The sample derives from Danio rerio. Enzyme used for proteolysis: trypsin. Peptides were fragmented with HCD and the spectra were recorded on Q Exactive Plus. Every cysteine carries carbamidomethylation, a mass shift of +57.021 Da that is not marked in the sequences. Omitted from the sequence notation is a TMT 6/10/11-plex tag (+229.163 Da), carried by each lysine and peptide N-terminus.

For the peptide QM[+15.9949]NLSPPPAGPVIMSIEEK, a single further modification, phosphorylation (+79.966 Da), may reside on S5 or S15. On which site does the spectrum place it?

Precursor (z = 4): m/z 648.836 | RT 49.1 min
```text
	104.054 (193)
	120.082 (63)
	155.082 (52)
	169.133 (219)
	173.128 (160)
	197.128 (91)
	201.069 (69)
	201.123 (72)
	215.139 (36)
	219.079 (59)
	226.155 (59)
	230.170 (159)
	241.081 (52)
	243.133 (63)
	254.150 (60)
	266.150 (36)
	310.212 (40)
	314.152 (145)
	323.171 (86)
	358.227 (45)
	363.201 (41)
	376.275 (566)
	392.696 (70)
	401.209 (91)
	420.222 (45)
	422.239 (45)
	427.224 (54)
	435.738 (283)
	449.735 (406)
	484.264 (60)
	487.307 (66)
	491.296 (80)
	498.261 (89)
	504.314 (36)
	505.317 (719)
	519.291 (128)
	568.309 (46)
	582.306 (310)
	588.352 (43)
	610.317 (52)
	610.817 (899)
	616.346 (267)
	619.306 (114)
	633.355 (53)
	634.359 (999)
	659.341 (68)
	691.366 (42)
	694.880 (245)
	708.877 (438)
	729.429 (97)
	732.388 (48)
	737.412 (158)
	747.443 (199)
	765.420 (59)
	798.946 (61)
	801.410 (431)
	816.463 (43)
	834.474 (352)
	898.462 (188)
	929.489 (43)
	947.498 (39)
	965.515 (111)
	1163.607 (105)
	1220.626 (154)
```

What is seen for y13²⁺ at 798.946, y5 at 834.474 and y6 at 965.515 fits S5 and does not fit S15. The modification is on S5: QM[+15.9949]NLS[+79.9663]PPPAGPVIMSIEEK.

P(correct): 0.99
Ion assignments: {"imm. M": 104.054, "int(GP)": 155.082, "int(PV-CO)": 169.133, "int(SI-CO)": 173.128, "int(PV)": 197.128, "int(MS-H2O)": 201.069, "int(SI)": 201.123, "int(IE-CO)": 215.139, "int(MS)": 219.079, "intact tag": 230.170, "int(IE)": 243.133, "int(GPV)": 254.150, "int(PPA)": 266.150, "int(PVI)": 310.212, "int(PPAG)": 323.171, "b1": 358.227, "int(PPPA)": 363.201, "y1": 376.275, "int(PPPAG)": 420.222, "int(PAGPV)": 422.239, "y2-H2O": 487.307, "y2": 505.317, "int(PPAGPV)": 519.291, "y3-H2O": 616.346, "b3": 619.306, "y3": 634.359, "y4-H2O": 729.429, "b4": 732.388, "y4": 747.443, "y13²⁺": 798.946, "b5-H3PO4": 801.410, "y5-H2O": 816.463, "y5": 834.474, "b6-H3PO4": 898.462, "y6-H2O": 947.498, "y6": 965.515, "b9-H3PO4": 1163.607, "b10-H3PO4": 1220.626}